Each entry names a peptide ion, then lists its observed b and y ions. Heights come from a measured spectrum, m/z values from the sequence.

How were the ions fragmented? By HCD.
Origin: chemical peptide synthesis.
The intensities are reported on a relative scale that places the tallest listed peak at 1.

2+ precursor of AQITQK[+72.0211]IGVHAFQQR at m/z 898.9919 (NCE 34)
175.119;0.917 y1|200.103;0.690 b2|786.401;0.428 y6|942.490;1.000 y8|1055.574;0.352 y9|
1484.797;0.378 y12

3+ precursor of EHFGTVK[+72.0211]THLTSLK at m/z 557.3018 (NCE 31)
147.113;0.682 y1|260.197;0.152 y2|267.109;1.000 b2|347.229;0.098 y3|349.713;0.153 y6(2+)|
400.237;0.079 y7(2+)|414.177;0.178 b3|436.219;0.011 b7(2+)|448.277;0.200 y4|486.743;0.015 b8(2+)|
500.295;0.212 y8(2+)|549.830;0.316 y9(2+)|555.272;0.072 b9(2+)|561.361;0.204 y5|600.353;0.199 y10(2+)|
611.814;0.012 b10(2+)|628.864;0.523 y11(2+)|662.338;0.075 b11(2+)|671.315;0.109 b6|698.420;0.161 y6|
702.398;0.496 y12(2+)|705.854;0.064 b12(2+)|762.396;0.017 b13(2+)|770.928;0.036 y13(2+)|799.467;0.399 y7|
972.479;0.004 b8|999.583;0.262 y8|1098.652;0.057 y9|1199.699;0.004 y10

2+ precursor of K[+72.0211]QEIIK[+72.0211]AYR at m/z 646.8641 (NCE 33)
175.119;0.198 y1|286.158;0.019 b4(2+)|329.182;0.265 b2|338.182;0.078 y2|409.219;0.117 y3|
458.225;0.216 b3|571.309;0.056 b4|609.336;0.212 y4|684.393;0.012 b5|722.420;0.341 y5|
835.504;0.304 y6|964.546;1.000 y7|1092.605;0.289 y8

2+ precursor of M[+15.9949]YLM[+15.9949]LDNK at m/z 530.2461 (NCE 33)
147.113;0.267 y1|245.137;0.015 y4(2+)|261.156;1.000 y2|311.106;0.416 b2|375.197;0.033 y6(2+)|
376.183;0.328 y3|424.190;0.461 b3|456.728;0.044 y7(2+)|489.267;0.370 y4|571.225;0.085 b4|
636.302;0.639 y5|684.310;0.017 b5|749.386;0.752 y6|799.336;0.016 b6|912.450;0.208 y7

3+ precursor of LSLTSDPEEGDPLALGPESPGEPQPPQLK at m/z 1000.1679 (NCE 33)
147.113;0.113 y1|201.123;0.087 b2|404.240;0.043 y7(2+)|415.255;0.047 b4|485.308;0.079 y4|
545.798;0.052 y10(2+)|582.361;1.000 y5|589.314;0.072 y11(2+)|617.314;0.148 b6|702.362;0.064 y13(2+)|
807.472;0.390 y7|993.536;0.052 y9|1090.589;0.632 y10|1144.500;0.220 b11|1177.621;0.231 y11|
1306.664;0.108 y12|1403.717;0.186 y13|1425.674;0.071 b14|1460.738;0.165 y14|1538.758;0.071 b15

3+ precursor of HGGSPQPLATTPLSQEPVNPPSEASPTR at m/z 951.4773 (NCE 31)
175.119;0.250 y1|195.088;0.055 b2|218.601;0.028 b5(2+)|331.156;0.029 b7(2+)|339.141;0.112 b4|
373.219;0.177 y3|387.698;0.031 b8(2+)|422.712;0.089 y8(2+)|423.217;0.227 b9(2+)|460.251;0.094 y4|
471.238;0.709 y9(2+)|473.741;0.003 b10(2+)|528.259;0.065 y10(2+)|531.289;0.056 y5|564.253;0.423 b6|
572.791;0.049 b12(2+)|626.320;0.197 y12(2+)|629.333;0.016 b13(2+)|672.849;0.022 b14(2+)|747.363;0.082 y7|
774.389;0.187 b8|798.387;0.009 y15(2+)|801.400;0.165 b16(2+)|844.416;0.353 y8|845.426;0.338 b9|
899.460;0.018 b18(2+)|903.455;0.160 y17(2+)|941.469;1.000 y9|1004.503;0.005 y19(2+)|1047.522;0.281 b11|
1055.512;0.367 y10|1096.563;0.012 y21(2+)|1144.575;0.017 b12|1154.580;0.096 y11|1240.606;0.016 b25(2+)|
1251.633;0.564 y12|1257.645;0.152 y24(2+)|1257.659;0.152 b13|1339.656;0.016 b27(2+)|1344.691;0.031 b14|
1380.675;0.068 y13|1508.734;0.013 y14|1595.766;0.013 y15|1601.792;0.134 b16|1797.913;0.006 b18|
1805.903;0.005 y17|1911.956;0.026 b19

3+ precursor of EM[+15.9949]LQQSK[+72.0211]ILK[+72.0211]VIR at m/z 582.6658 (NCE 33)
175.119;0.274 y1|277.085;0.077 b2|288.203;0.136 y2|294.197;0.030 y4(2+)|350.739;0.084 y5(2+)|
387.271;0.270 y3|390.169;0.040 b3|407.281;0.019 y6(2+)|507.340;0.012 y7(2+)|518.228;0.088 b4|
523.763;0.008 b8(2+)|587.388;0.592 y4|646.286;0.112 b5|700.472;1.000 y5|733.319;0.068 b6|
813.556;0.702 y6|933.435;0.051 b7|1013.672;0.108 y7|1046.519;0.026 b8|1100.704;0.060 y8|
1159.603;0.010 b9|1228.762;0.017 y9